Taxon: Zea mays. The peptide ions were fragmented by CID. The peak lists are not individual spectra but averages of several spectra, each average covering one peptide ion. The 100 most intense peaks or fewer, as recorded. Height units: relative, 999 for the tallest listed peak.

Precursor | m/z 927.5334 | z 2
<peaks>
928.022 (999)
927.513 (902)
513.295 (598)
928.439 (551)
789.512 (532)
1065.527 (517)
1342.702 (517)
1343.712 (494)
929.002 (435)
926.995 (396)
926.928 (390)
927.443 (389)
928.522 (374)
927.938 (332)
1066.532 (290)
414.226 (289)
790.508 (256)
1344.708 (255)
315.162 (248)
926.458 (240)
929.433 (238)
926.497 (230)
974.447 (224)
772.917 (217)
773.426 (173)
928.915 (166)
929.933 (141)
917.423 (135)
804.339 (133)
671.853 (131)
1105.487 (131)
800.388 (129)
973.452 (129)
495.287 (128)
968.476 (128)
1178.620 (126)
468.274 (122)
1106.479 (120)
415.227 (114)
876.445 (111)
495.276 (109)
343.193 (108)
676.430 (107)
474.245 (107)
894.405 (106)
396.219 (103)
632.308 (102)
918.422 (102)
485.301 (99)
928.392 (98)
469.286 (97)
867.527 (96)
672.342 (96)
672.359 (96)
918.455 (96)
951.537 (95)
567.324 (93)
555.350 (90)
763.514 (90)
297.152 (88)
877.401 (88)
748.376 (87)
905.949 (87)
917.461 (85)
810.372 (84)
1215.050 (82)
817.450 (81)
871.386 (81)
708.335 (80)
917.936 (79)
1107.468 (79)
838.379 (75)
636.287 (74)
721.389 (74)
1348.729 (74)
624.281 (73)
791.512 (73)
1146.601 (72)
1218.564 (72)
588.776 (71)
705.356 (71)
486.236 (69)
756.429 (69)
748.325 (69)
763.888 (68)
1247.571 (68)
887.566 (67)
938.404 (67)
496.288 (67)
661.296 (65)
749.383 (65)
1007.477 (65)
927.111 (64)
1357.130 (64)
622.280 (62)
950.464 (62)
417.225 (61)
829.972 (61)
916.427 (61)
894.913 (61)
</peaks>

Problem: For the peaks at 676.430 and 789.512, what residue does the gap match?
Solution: The gap amounts to 113.082; the matching residue is leucine or isoleucine (L/I) at residue mass 113.084.

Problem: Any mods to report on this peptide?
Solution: No reportable modification.

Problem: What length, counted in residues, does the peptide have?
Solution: It has 19 residues.

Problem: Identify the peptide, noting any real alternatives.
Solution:
1. PVIPVGLLPPAPAGGNTQR: very high, 99%

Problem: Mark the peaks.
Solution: 928.022 [parent++ isotope], 927.513 [parent++], 789.512 [b8], 1065.527 [y11], 928.522 [parent++ 2nd isotope], 1066.532 [y11 isotope], 790.508 [b8 isotope], 772.917 [y16++], 773.426 [y16++ isotope], 800.388 [y8], 968.476 [y10], 1178.620 [y12], 676.430 [b7], 632.308 [y6], 297.152 [internal APAG], 791.512 [b8 2nd isotope], 950.464 [y10-H2O]

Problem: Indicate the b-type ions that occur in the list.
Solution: b7 and b8.

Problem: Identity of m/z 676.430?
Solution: m/z 676.430 is labelled b7, which refers to the first 7 residues (PVIPVGL), charge 1+.